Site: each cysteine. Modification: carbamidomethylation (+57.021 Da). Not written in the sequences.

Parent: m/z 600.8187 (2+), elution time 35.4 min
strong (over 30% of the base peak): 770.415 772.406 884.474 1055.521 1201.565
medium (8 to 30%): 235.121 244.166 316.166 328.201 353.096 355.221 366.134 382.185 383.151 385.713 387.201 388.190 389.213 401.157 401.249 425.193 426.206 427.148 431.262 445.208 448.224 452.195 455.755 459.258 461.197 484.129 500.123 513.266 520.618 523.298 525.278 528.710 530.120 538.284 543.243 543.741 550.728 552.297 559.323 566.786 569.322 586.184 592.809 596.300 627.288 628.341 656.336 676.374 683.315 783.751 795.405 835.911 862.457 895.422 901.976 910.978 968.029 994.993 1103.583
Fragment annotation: y4 = 538.284, y6 +PH = 772.406, y9 +AFL = 1103.583, y9++ = 552.297, b3 +PAF = 316.166
Sequences that fit:
  PAFLPHIYDK 30%
  another sequence or form 70%

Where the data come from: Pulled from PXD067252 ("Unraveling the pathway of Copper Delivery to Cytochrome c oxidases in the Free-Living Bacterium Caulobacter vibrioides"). The biological material was derived from Caulobacter vibrioides NA1000. The sample: strain: NA1000; material: whole cells. Protein cleavage by trypsin. Spectra were acquired on timsTOF Pro.